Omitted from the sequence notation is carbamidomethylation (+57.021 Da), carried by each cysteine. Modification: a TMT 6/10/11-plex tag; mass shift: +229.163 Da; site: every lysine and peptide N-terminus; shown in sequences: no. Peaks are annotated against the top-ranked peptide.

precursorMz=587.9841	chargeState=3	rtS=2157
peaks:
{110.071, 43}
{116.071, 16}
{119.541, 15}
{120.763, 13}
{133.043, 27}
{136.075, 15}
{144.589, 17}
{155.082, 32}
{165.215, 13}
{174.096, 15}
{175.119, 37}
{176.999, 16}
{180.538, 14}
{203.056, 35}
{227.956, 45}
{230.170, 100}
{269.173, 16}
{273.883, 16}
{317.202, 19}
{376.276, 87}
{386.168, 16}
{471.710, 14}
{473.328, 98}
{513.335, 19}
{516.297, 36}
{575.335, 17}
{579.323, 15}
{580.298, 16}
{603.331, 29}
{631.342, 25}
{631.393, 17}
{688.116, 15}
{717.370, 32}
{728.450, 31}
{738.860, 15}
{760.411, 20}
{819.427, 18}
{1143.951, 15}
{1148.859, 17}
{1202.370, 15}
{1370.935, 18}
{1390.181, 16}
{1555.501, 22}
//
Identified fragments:
- y1 +K, 376.276
- y2 +P, 473.328
- y4 +GT, 631.393
- y5 +P, 728.450
- b1 +S, 317.202
- b3 +QA, 516.297
- b4 +S, 603.331
- b5 +N, 717.370
- a4, 575.335
- intact tag, 230.170
Candidate: SQASNETSPGTPK
ID confidence: 99%
Calculated monoisotopic mass: 1760.9310 Da
Observed mass: 1760.930 Da
Order taken from the database: Q2-A3, E6-S8, G10-T11

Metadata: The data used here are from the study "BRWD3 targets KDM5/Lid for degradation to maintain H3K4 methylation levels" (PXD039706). The sample derives from Drosophila melanogaster. Proteins were cut into peptides with trypsin. Instrument: Orbitrap Fusion; fragmentation: HCD.